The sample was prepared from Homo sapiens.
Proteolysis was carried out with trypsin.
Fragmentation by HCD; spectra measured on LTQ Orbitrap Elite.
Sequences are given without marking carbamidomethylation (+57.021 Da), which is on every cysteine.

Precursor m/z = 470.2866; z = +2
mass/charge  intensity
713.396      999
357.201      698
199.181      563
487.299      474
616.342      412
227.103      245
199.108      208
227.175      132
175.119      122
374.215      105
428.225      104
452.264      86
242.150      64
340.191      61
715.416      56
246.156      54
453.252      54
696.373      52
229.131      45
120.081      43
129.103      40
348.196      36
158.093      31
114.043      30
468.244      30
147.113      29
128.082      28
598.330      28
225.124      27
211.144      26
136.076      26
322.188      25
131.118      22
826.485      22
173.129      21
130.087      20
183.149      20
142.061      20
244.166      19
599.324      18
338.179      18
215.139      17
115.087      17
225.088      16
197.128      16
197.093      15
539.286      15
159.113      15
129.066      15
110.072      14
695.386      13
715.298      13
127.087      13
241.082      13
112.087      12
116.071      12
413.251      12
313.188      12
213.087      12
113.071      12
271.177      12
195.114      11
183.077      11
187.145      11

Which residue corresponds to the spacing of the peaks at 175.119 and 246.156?
The residue mass of alanine (A) is 71.037, which matches the gap of 71.037.

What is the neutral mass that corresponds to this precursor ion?
The m/z less the proton mass (1.00728), all multiplied by 2, is 938.559 Da.

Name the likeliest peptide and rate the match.
ILPELQAR [99%]

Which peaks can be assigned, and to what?
mz,ion
112.087,imm(R-NH3)
158.093,y1-NH3+
175.119,y1+
183.149,internal-LP-CO
199.108,internal-PE-CO
199.181,a2+
211.144,internal-LP
227.103,internal-PE
227.175,b2+
229.131,y2-NH3+
242.150,internal-LQ
246.156,y2+
313.188,internal-LQA
348.196,y6-H2O++
357.201,y6++
374.215,y3+
468.244,internal-PELQ
487.299,y4+
539.286,internal-PELQA
598.330,y5-H2O+
616.342,y5+
695.386,y6-H2O+
696.373,y6-NH3+
713.396,y6+
826.485,y7+